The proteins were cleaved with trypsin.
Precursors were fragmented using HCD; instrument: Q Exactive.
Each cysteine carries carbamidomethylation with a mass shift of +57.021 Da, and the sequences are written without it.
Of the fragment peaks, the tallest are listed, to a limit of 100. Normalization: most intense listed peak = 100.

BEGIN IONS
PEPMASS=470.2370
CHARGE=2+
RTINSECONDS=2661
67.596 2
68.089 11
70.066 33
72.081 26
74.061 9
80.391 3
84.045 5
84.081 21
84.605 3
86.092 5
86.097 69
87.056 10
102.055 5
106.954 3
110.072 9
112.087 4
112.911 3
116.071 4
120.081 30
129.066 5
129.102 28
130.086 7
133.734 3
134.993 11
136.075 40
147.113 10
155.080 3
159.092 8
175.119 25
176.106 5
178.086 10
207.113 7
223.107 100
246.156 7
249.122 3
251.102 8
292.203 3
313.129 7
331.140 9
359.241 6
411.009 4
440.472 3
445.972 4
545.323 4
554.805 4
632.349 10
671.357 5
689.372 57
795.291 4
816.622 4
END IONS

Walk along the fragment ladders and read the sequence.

Precursor record: m/z 470.2370 | charge 2+ | neutral mass 938.459 Da.

y ladder from the C-terminus, baseline water + proton = 19.018:
y1 175.119: +156.101 = R
y2 246.156: +71.037 = A
y3 359.241: +113.085 = L/I
y4 545.323: +186.082 = W
y5 632.349: +87.026 = S
y6 689.372: +57.023 = G
Final y -> MH+: 250.09 = a gap that may be S + Y (this step gives no order)

That gives [gap 250.09]GSWLAR; these steps do not settle the rest. Any L could be I.

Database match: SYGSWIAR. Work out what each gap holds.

Gap 250.09 -> SY (250.095)
Peptide mass: 938.461 Da (calculated).

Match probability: 99%
Fragment matches:
| m/z | ion |
|---|---|
| 223.107 | a2 |
| 86.097 | Imm-L/I |
| 689.372 | y6 |
| 136.075 | Imm-Y |
| 175.119 | y1 |
| 632.349 | y5 |
| 331.140 | internal GSW |
| 251.102 | b2 |
| 159.092 | Imm-W |
| 313.129 | internal GSW-H2O |
| 246.156 | y2 |
| 359.241 | y3 |
| 671.357 | y6-H2O |
| 545.323 | y4 |
| 112.087 | Imm-R-NH3 |